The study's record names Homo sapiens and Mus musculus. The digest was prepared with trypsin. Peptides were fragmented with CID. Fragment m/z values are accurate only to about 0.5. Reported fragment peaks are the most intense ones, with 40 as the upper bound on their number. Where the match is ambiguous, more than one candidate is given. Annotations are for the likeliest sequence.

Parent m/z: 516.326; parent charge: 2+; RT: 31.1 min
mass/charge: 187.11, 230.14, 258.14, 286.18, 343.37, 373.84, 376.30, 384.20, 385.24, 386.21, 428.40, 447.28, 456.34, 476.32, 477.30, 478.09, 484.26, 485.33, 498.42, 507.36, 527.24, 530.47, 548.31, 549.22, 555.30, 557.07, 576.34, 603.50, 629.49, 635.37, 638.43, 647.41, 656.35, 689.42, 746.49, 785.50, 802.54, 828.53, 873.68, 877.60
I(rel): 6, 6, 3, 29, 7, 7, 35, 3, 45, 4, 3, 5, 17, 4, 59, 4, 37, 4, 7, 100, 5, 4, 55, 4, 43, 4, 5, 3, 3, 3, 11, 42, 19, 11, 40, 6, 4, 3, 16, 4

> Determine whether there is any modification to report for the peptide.
Yes. On the peptide: a TMT 6/10/11-plex tag on K7.

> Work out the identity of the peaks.
376.30 (y(1)+ +K(tmt)); 477.30 (y(2)+ +T); 548.31 (y(3)+ +A); 647.41 (y(4)+ +V); 746.49 (y(5)+ +V); 373.84 (y(5)++); 286.18 (b(2)+ +VW); 385.24 (b(3)+ +V); 484.26 (b(4)+ +V); 555.30 (b(5)+ +A); 656.35 (b(6)+ +T); 629.49 (y(4)-H2O+); 638.43 (b(6)-H2O+); 258.14 (a(2)+); 456.34 (a(4)+); 507.36 (precursor-H2O++); 386.21 (b(3)+ 13C); 485.33 (b(4)+ 13C); 549.22 (y(3)+ 13C)

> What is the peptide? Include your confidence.
VWVVATK(tmt) [0.99]

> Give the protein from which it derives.
Platelet-activating factor acetylhydrolase IB subunit beta (PAFAH1B1, P43034, Homo sapiens), residues 260 to 266 (shared; other genes: 1).